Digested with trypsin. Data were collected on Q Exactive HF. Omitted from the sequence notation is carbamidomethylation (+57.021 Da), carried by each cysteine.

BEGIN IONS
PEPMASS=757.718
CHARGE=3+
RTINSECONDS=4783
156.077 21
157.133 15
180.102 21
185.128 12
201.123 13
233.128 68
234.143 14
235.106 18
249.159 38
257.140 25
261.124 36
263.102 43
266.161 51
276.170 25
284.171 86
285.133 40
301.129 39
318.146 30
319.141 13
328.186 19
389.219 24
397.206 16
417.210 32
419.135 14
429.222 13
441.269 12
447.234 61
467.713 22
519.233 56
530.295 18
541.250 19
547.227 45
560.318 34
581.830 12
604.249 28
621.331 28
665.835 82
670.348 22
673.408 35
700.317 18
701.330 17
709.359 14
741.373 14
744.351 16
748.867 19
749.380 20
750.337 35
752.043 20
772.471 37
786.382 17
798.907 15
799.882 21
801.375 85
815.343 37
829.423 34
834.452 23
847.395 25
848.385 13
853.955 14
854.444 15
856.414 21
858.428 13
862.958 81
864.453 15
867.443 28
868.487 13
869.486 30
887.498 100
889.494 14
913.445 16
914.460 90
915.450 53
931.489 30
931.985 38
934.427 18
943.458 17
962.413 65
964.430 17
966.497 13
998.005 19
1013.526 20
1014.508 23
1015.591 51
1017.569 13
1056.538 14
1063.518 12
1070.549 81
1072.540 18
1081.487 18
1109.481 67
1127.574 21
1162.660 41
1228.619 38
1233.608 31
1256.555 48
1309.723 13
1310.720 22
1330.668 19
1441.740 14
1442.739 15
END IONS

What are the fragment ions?
284.17 (y2+) | 447.23 (y3+) | 560.32 (y4+) | 673.41 (y5+) | 772.47 (y6+) | 887.50 (y7+) | 1015.59 (y8+) | 1162.66 (y9+) | 581.83 (y9++) | 1309.72 (y10+) | 834.45 (y13++) | 862.96 (y14++) | 931.49 (y15++) | 621.33 (y15+++) | 670.35 (y16+++) | 263.10 (b2+) | 547.23 (b4+) | 604.25 (b5+) | 815.34 (b7+) | 962.41 (b8+) | 1109.48 (b9+) | 1256.56 (b10+) | 750.34 (b12++) | 856.41 (b14++) | 266.16 (y2-H2O+) | 429.22 (y3-H2O+) | 869.49 (y7-H2O+) | 853.96 (y14-H2O++) | 854.44 (y14-NH3++) | 235.11 (a2+) | 519.23 (a4+) | 1081.49 (a9+) | 752.04 (precursor-NH3+++) | 328.19 (DVL internal) | 441.27 (DVLI internal) | 931.99 (y15++ isotope)

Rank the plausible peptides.
FDFHGPNFFFKDVLIYHK
Confidence: firm, 99%